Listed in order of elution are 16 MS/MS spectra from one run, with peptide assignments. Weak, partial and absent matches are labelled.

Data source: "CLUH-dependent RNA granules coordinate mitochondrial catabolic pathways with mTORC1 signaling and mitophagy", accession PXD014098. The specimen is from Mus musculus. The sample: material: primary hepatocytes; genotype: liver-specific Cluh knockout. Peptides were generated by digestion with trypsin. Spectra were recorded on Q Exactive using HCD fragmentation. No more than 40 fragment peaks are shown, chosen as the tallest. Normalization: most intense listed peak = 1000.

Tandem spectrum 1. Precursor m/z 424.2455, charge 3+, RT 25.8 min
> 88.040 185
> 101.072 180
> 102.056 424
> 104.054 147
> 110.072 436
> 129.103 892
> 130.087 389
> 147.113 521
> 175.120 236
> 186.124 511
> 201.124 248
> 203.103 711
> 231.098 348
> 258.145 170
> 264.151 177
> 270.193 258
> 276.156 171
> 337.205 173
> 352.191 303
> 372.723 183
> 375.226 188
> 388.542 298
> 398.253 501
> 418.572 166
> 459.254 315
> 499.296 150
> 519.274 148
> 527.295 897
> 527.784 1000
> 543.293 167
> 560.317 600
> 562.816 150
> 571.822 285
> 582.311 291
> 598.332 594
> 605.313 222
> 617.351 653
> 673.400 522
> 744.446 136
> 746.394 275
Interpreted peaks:
147.113  y1
560.317  y4
673.400  y5
337.205  y5^2+
372.723  y6^2+
270.193  b2
398.253  b3
527.295  b4
264.151  b4^2+
598.332  b5
562.816  b9^2+
129.103  y1-H2O
130.087  y1-NH3
258.145  y2-NH3
543.293  y4-NH3
418.572  precursor-NH3^3+
101.072  immonium Q
102.056  immonium E
Top candidate: RLQEALERQK [99%]
Chemical formula: C53H95N19O17
Mass error: -0.5 ppm
Bond coverage: 6 of 9
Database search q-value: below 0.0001
Measured neutral mass: 1269.715 Da
Order taken from the database: R1-L2, E7-Q9

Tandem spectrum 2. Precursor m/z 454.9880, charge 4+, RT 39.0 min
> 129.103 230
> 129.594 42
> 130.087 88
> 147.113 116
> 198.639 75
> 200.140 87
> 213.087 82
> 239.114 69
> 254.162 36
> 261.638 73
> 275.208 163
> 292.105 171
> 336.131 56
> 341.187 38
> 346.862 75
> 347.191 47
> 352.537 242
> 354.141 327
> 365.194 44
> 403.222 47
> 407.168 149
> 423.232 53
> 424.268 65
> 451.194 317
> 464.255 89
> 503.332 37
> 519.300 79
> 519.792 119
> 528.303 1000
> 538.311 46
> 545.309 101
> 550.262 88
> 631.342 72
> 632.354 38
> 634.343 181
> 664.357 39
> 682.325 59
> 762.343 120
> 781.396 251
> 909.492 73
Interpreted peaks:
147.113  y1
275.208  y2
528.303  y9^2+
352.537  y9^3+
634.343  y11^2+
423.232  y11^3+
239.114  b2
354.141  b3
451.194  b4
550.262  b5
762.343  b7
129.103  y1-H2O
130.087  y1-NH3
129.594  y2-NH3^2+
519.300  y9-H2O^2+
519.792  y9-NH3^2+
781.396  y14-NH3^2+
336.131  b3-H2O
213.087  DP internal
254.162  PR internal
424.268  PRAV internal
538.311  PRAVN internal
Top candidate: HTDPVPDPRAVNQDKK [90%]
Chemical formula: C77H125N25O26
Mass error: +0.1 ppm
Bond coverage: 7 of 15
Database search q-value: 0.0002
Measured neutral mass: 1815.923 Da
Order taken from the database: H1-T2, P6-D7, P8-D14

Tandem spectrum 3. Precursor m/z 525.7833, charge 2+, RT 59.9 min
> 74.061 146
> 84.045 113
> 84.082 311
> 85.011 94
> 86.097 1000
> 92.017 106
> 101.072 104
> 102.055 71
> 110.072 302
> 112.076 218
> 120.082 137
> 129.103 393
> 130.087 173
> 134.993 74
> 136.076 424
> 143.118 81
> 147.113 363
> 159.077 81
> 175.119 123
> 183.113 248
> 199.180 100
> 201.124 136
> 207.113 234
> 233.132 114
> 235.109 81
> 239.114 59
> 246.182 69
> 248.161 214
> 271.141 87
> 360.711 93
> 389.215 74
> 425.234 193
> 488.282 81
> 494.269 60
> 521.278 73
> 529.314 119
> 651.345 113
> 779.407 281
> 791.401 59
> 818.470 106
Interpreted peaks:
147.113  y1
389.215  y4
488.282  y5
651.345  y6
779.407  y8
159.077  b2
129.103  y1-H2O
130.087  y1-NH3
74.061  a1
84.082  immonium K-NH3
86.097  immonium L/I
136.076  immonium Y
Top candidate: TGIGAYVANGK [99%]
Chemical formula: C46H75N13O15
Mass error: +1.4 ppm
Bond coverage: 6 of 10
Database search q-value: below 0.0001
Measured neutral mass: 1049.552 Da
Order taken from the database: T1-G2, G4-A5, A8-G10

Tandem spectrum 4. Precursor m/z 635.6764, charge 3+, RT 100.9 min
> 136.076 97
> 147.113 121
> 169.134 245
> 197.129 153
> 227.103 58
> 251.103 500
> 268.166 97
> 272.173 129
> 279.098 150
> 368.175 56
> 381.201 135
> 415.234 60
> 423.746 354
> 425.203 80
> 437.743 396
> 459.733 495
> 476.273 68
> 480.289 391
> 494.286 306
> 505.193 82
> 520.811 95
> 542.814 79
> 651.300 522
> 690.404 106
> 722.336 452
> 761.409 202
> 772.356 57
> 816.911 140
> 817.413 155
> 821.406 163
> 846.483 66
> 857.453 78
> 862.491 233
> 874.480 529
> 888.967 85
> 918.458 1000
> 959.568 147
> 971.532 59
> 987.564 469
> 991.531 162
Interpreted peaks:
147.113  y1
425.203  y3
651.300  y5
722.336  y6
821.406  y7
918.458  y8
459.733  y8^2+
888.967  y15^2+
381.201  b6^2+
874.480  b7
437.743  b7^2+
987.564  b8
494.286  b8^2+
542.814  b9^2+
857.453  b7-NH3
846.483  a7
959.568  a8
169.134  PV-CO internal
197.129  PV internal
227.103  PE internal
251.103  YD-CO internal
268.166  PVA internal
279.098  YD internal
505.193  PEYD internal
136.076  immonium Y
Top candidate: KFAREEIIPVAPEYDK [99%]
Chemical formula: C88H137N21O26
Mass error: +1.6 ppm
Bond coverage: 9 of 15
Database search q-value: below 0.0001
Measured neutral mass: 1904.007 Da
Order taken from the database: F2-E6, P12-E13, Y14-D15

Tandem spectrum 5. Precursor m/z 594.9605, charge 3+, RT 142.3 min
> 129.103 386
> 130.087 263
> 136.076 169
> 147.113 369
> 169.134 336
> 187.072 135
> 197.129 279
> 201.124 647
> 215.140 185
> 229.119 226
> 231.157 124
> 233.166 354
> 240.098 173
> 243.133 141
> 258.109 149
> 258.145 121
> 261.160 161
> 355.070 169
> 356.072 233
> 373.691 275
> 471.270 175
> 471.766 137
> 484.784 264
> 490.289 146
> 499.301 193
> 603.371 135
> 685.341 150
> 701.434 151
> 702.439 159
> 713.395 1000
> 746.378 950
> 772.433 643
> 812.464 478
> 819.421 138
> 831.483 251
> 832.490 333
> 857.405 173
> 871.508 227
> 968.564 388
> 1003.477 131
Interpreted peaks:
147.113  y1
746.378  y6
373.691  y6^2+
1003.477  y8
261.160  b2
129.103  y1-H2O
130.087  y1-NH3
258.145  y2-H2O
857.405  y7-NH3
233.166  a2
Top candidate: FLTTVSMEQPEMLEK [90%]
Chemical formula: C78H127N17O26S2
Mass error: +1.0 ppm
Bond coverage: 4 of 14
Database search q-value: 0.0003
Measured neutral mass: 1781.860 Da
Order taken from the database: F1-L2, T3-M7, E8-Q9, P10-E14

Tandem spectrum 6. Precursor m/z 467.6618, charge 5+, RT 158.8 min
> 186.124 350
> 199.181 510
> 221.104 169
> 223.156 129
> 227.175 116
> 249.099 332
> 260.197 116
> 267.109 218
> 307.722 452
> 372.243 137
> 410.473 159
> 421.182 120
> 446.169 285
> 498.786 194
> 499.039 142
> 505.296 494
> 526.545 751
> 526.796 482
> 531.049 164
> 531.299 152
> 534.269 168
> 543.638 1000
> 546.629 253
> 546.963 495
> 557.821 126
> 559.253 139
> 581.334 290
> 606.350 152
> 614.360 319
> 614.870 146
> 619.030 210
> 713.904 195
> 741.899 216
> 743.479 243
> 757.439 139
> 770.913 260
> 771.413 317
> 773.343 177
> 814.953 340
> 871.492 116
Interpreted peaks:
307.722  y5^2+
743.479  y6
372.243  y6^2+
757.439  y13^2+
505.296  y13^3+
814.953  y14^2+
543.638  y14^3+
871.492  y15^2+
581.334  y15^3+
619.030  y16^3+
186.124  a2
Top candidate: NVEHIIDSLRDEGIEVRLVK [90%]
Chemical formula: C101H172N30O33
Mass error: +1.0 ppm
Bond coverage: 6 of 19
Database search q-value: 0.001
Measured neutral mass: 2333.273 Da
Order taken from the database: N1-H4, S8-I14, V16-K20

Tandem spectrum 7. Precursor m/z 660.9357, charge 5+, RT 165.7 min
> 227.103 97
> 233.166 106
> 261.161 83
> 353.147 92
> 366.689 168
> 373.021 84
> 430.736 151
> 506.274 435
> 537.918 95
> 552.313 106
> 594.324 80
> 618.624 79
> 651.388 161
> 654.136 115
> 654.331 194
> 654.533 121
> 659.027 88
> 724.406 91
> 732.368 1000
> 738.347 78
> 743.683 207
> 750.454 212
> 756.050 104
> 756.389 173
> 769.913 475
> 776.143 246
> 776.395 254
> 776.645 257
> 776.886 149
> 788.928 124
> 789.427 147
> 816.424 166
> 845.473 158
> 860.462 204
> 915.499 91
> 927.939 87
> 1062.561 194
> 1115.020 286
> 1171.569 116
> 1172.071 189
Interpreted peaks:
506.274  y4
732.368  y6
366.689  y6^2+
860.462  y7
430.736  y7^2+
594.324  y10^2+
724.406  y12^2+
788.928  y13^2+
845.473  y14^2+
756.050  y18^3+
537.918  b15^3+
618.624  b17^3+
1115.020  b20^2+
743.683  b20^3+
1171.569  b21^2+
227.103  PE internal
233.166  FL-CO internal
261.161  FL internal
756.389  y18^3+ isotope
789.427  y13^2+ isotope
1172.071  b21^2+ isotope
Top candidate: AQGHGAKGDNVYEFHLEFLDLVKPEPAYR [90%]
Chemical formula: C151H222N40O44
Mass error: +1.7 ppm
Bond coverage: 10 of 28
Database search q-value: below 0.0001
Measured neutral mass: 3299.642 Da
Order taken from the database: A1-V11, Y12-H15, F18-L19, P24-E25, P26-R29

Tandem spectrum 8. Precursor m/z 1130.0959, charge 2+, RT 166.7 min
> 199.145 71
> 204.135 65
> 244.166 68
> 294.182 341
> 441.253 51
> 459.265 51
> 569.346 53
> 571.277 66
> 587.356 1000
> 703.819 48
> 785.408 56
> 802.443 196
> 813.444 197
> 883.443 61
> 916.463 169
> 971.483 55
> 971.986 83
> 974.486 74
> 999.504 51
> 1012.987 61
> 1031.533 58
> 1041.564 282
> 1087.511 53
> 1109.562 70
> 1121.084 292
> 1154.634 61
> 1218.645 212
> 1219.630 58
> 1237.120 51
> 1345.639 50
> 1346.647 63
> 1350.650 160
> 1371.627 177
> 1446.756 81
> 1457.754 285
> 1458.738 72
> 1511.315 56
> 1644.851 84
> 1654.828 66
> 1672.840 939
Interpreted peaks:
294.182  y2
587.356  y5
802.443  y7
1218.645  y11
1446.756  y13
813.444  b7
1041.564  b9
1154.634  b10
1457.754  b13
1672.840  b15
785.408  y7-NH3
971.483  y17-H2O^2+
971.986  y17-NH3^2+
1654.828  b15-H2O
974.486  b18-H2O^2+
1644.851  a15
1121.084  precursor-H2O^2+
441.253  PPVF internal
Top candidate: VSLERLDLDLTSDSQPPVFK [90%]
Chemical formula: C100H163N25O34
Mass error: -1.0 ppm
Bond coverage: 6 of 19
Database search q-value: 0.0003
Measured neutral mass: 2258.177 Da
Order taken from the database: V1-D7, L8-D9, T11-D13, S14-Q15, P16-V18, F19-K20

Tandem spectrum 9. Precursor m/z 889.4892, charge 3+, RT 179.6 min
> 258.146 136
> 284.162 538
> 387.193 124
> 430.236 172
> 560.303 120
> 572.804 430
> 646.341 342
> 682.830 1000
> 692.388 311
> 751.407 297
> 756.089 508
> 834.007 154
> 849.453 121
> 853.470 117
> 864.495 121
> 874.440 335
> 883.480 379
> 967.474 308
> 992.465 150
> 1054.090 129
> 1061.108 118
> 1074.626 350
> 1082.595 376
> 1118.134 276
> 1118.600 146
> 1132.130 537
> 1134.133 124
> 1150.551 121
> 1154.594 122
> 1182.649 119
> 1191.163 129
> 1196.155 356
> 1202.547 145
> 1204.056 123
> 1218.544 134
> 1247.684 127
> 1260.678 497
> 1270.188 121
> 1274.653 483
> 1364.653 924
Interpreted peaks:
560.303  y5
834.007  y15^2+
1191.163  y21^2+
1247.684  y22^2+
1054.090  b19^2+
1082.595  b20^2+
1132.130  b21^2+
1196.155  b22^2+
1260.678  b23^2+
258.146  y2-H2O
387.193  y3-NH3
1182.649  y21-NH3^2+
883.480  precursor-H2O^3+
Top candidate: ATIDQNLEDLRRSLAPLTVGVQEK [90%]
Chemical formula: C114H196N34O39
Mass error: +2.2 ppm
Bond coverage: 8 of 23
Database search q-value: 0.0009
Measured neutral mass: 2665.446 Da
Order taken from the database: A1-T2, D4-D9, L10-V19

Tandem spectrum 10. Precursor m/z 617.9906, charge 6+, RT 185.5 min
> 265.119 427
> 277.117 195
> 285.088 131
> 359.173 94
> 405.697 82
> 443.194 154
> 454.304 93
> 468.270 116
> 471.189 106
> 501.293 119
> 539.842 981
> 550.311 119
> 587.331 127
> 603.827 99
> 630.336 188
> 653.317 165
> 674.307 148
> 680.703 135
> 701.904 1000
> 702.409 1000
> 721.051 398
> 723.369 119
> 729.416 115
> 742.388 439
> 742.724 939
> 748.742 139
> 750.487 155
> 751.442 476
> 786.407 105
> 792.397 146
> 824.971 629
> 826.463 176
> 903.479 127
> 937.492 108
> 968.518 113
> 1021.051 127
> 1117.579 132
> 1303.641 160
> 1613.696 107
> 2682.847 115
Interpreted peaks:
454.304  y4
750.487  y7
701.904  y13^2+
468.270  y13^3+
751.442  y14^2+
501.293  y14^3+
824.971  y15^2+
550.311  y15^3+
265.119  b2
359.173  PNF internal
702.409  y13^2+ isotope
Top candidate: TYWDVEFPRPYLPNFEFVGGLHC(cam)KPAKPLPK [60%]
Measured neutral mass: 3701.900 Da

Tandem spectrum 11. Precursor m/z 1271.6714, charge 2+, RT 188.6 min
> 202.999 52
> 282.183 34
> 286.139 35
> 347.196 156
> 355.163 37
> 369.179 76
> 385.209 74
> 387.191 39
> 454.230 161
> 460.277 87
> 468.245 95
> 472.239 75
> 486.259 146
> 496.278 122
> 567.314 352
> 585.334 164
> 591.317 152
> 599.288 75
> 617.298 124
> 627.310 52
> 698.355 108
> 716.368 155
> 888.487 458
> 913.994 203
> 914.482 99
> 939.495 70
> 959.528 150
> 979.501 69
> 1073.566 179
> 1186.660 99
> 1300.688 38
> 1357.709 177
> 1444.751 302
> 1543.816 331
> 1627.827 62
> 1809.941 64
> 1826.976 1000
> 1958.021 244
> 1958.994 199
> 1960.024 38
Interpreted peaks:
347.196  y3
460.277  y4
591.317  y5
888.487  y8
959.528  y9
1073.566  y10
1186.660  y11
1300.688  y12
1357.709  y13
1444.751  y14
1543.816  y15
1826.976  y18
913.994  y18^2+
1958.021  y19
979.501  y19^2+
385.209  b4
472.239  b5
585.334  b6
716.368  b7
1809.941  y18-NH3
454.230  b5-H2O
567.314  b6-H2O
698.355  b7-H2O
286.139  VDA internal
387.191  DASI internal
Top candidate: VVDASIMPSVVSGNLNAPTVMIAEK [99%]
Chemical formula: C110H188N28O36S2
Mass error: +3.9 ppm
Bond coverage: 15 of 24
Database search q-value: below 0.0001
Measured neutral mass: 2541.328 Da
Order taken from the database: V1-A4, P8-V10, P18-V20, A23-K25

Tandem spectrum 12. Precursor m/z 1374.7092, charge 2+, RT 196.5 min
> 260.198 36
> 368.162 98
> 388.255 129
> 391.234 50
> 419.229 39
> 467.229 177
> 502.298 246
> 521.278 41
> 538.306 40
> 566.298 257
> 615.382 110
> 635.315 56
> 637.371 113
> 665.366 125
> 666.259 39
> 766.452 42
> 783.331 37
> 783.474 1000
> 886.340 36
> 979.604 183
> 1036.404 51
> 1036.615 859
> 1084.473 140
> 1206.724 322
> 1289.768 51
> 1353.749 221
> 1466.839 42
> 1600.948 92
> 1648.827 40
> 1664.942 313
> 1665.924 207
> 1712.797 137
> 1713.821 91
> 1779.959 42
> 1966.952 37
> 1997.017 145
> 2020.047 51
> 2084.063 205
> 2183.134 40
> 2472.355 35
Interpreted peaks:
260.198  y2
388.255  y4
502.298  y5
615.382  y6
783.474  y8
979.604  y10
1036.615  y11
1206.724  y13
1353.749  y14
1466.839  y15
1664.942  y17
1779.959  y18
1997.017  y20
2084.063  y21
2183.134  y22
419.229  b4
566.298  b5
665.366  b6
1084.473  b10
1712.797  b16
766.452  y8-NH3
1600.948  y17-CH4SO
2020.047  y21-CH4SO
391.234  a4
538.306  a5
637.371  a6
368.162  GYF internal
467.229  VGYF internal
Top candidate: VVGYFVSGC(cam)DPTIM(ox)GIGPVPAINGALK [99%]
Chemical formula: C124H198N30O36S2
Mass error: +0.4 ppm
Bond coverage: 16 of 26
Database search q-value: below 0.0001
Measured neutral mass: 2747.404 Da
Order taken from the database: V1-Y4, G8-C9, P11-T12, G15-I16, P18-V19, P20-A21, G24-A25, L26-K27

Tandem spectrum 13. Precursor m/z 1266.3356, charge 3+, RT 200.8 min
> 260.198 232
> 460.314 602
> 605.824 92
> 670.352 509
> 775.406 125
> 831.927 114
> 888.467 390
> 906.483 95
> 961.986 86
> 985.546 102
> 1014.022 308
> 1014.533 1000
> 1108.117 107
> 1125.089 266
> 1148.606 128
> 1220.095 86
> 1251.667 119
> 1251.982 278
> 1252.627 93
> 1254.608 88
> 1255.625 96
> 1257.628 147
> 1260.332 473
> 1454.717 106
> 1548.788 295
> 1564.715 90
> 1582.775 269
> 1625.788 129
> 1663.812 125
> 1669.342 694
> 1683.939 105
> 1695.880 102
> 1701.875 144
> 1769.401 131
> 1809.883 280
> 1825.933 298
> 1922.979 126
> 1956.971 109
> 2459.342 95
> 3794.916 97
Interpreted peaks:
260.198  y2
460.314  y4
605.824  y11^2+
670.352  y12^2+
1454.717  y13
1582.775  y14
1695.880  y15
1809.883  y16
1922.979  y17
961.986  y17^2+
1125.089  y20^2+
985.546  b9
1148.606  b10
1548.788  b14
831.927  b15^2+
888.467  b16^2+
1108.117  b20^2+
1669.342  b30^2+
1769.401  b32^2+
1825.933  b33^2+
1260.332  precursor-H2O^3+
Top candidate: TIATSQNRIYLTADNLVLNLQDESFTRGSDSLIK [90%]
Chemical formula: C164H270N46O57
Mass error: +5.4 ppm
Bond coverage: 15 of 33
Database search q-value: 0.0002
Measured neutral mass: 3795.985 Da
Order taken from the database: T1-I9, L11-D14, S24-D30, S31-L32

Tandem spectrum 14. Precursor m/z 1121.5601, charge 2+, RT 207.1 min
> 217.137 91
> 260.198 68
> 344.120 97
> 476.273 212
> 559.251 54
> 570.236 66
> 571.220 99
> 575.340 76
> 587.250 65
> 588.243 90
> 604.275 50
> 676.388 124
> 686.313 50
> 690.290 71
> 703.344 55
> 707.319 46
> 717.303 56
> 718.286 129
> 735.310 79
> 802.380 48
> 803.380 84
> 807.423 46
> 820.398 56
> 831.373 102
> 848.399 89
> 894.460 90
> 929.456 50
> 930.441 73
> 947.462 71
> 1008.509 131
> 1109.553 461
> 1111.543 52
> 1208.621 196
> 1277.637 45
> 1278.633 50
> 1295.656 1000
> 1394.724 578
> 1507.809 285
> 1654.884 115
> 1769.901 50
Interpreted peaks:
260.198  y2
476.273  y4
575.340  y5
676.388  y6
807.423  y7
894.460  y8
1008.509  y9
1109.553  y10
1208.621  y11
1295.656  y12
1394.724  y13
1507.809  y14
1654.884  y15
1769.901  y16
588.243  b6
735.310  b7
848.399  b8
947.462  b9
1277.637  y12-H2O
1278.633  y12-NH3
570.236  b6-H2O
571.220  b6-NH3
717.303  b7-H2O
718.286  b7-NH3
831.373  b8-NH3
929.456  b9-H2O
930.441  b9-NH3
217.137  a2
707.319  a7
820.398  a8
344.120  GGND internal
Top candidate: MLGGNDFLVSVTNSMTVSELK [99%]
Chemical formula: C96H160N24O33S2
Mass error: +1.6 ppm
Bond coverage: 14 of 20
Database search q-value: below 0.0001
Measured neutral mass: 2241.106 Da
Order taken from the database: M1-N5, S18-E19, L20-K21

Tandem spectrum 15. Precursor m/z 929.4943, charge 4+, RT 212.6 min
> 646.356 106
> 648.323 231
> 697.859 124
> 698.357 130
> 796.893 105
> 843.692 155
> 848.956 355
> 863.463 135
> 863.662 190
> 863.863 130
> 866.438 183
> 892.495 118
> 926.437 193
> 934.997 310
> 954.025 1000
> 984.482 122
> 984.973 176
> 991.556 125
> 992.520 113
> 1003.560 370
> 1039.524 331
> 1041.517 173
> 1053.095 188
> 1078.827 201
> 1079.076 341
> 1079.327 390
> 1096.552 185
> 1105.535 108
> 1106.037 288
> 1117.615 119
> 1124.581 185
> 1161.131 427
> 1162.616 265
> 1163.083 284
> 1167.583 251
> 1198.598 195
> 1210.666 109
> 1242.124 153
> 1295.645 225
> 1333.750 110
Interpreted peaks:
646.356  y6
892.495  y8
991.556  y9
1333.750  y13
848.956  y16^2+
954.025  y18^2+
1003.560  y19^2+
1053.095  y20^2+
1117.615  y21^2+
1161.131  y22^2+
1210.666  y23^2+
926.437  b8
1039.524  b9
1096.552  b10
1167.583  b11
1295.645  b12
648.323  b12^2+
697.859  b13^2+
796.893  b15-H2O^2+
698.357  b13^2+ isotope
Top candidate: ASSFYRDVLGAQVSEVVPLPEHGVSVVFVNLGNTK [90%]
Chemical formula: C168H264N44O51
Mass error: +1.7 ppm
Bond coverage: 15 of 34
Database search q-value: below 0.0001
Measured neutral mass: 3713.948 Da
Order taken from the database: A1-V8, P18-L19, P20-H22, G23-V26, F28-V29, N30-K35

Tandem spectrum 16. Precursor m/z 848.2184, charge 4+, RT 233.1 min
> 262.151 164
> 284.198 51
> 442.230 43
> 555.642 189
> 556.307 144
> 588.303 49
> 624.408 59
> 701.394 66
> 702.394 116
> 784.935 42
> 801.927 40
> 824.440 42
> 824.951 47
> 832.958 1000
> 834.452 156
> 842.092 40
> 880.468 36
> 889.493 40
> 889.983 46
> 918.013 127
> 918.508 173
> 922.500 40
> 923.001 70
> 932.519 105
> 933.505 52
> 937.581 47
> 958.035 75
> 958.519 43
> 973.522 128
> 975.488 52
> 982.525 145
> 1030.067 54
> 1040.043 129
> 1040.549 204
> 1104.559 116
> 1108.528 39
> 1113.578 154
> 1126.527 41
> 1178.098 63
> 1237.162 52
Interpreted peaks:
262.151  y2
832.958  y15^2+
555.642  y15^3+
889.493  y16^2+
918.013  y17^2+
982.525  y18^2+
1040.043  y19^2+
1113.578  y20^2+
284.198  b3
624.408  b7
937.581  b10
824.440  y15-NH3^2+
973.522  y18-H2O^2+
1104.559  y20-H2O^2+
442.230  VDVQ internal
918.508  y17^2+ isotope
1040.549  y19^2+ isotope
Top candidate: IVAVIGAVVDVQFDEGLPPILNALEVQGRDSR [90%]
Chemical formula: C151H249N41O47
Mass error: +2.7 ppm
Bond coverage: 10 of 31
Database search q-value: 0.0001
Measured neutral mass: 3388.844 Da
Order taken from the database: I1-A3, V4-A7, V8-D10, V11-Q12, P18-D30, S31-R32